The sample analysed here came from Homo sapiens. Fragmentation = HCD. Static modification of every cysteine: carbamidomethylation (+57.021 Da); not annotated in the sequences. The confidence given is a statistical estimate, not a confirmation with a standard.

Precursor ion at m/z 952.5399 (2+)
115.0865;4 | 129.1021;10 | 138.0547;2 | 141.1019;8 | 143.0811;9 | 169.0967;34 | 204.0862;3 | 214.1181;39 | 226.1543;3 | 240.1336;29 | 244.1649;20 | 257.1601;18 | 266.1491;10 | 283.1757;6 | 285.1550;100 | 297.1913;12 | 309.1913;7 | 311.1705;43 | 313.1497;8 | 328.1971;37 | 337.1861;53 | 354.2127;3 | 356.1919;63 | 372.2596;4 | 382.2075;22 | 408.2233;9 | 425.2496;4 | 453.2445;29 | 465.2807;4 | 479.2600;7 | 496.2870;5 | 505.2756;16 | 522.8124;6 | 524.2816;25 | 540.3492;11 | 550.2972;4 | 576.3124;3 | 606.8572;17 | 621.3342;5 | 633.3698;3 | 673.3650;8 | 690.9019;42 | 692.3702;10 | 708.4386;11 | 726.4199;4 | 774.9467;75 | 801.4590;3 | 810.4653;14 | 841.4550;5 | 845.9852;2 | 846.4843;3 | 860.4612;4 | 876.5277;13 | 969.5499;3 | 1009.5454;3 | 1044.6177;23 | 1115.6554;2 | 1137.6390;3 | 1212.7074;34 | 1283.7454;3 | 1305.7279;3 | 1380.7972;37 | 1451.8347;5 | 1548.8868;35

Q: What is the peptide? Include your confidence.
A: AAAAAPAPAPAPAPAPAPAKPK (confidence 99%)

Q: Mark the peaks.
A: {"115.0865": "a2", "129.1021": "y1-18", "141.1019": "internal-AP-28", "143.0811": "b2", "169.0967": "internal-AP", "214.1181": "b3", "226.1543": "y2-18", "240.1336": "internal-AAP", "244.1649": "y2", "257.1601": "a4", "266.1491": "internal-PAP", "285.1550": "b4", "297.1913": "internal-PAK", "311.1705": "internal-AAAP", "328.1971": "a5", "337.1861": "internal-APAP", "356.1919": "b5", "372.2596": "y3", "425.2496": "a6", "453.2445": "b6", "465.2807": "internal-PAPAK", "496.2870": "a7", "505.2756": "internal-PAPAPA", "522.8124": "y11^2", "524.2816": "b7", "540.3492": "y5", "606.8572": "y13^2", "621.3342": "b8", "690.9019": "y15^2", "692.3702": "b9", "708.4386": "y7", "726.4199": "y16^2", "774.9467": "y17^2", "810.4653": "y18^2", "845.9852": "y19^2", "846.4843": "y19^2 isotope", "860.4612": "b11", "876.5277": "y9", "1044.6177": "y11", "1115.6554": "y12", "1212.7074": "y13", "1283.7454": "y14", "1380.7972": "y15", "1451.8347": "y16", "1548.8868": "y17"}

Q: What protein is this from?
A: Myosin light chain 1/3, skeletal muscle isoform (MYL1, P05976), residues 13 to 34.

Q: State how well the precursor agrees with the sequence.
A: We calculate m/z 952.5413, so the error is -1.4 ppm.

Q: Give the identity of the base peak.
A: The peak at m/z 285.1550 is the ion b4, which here means the first 4 residues (AAAA), charge 1+.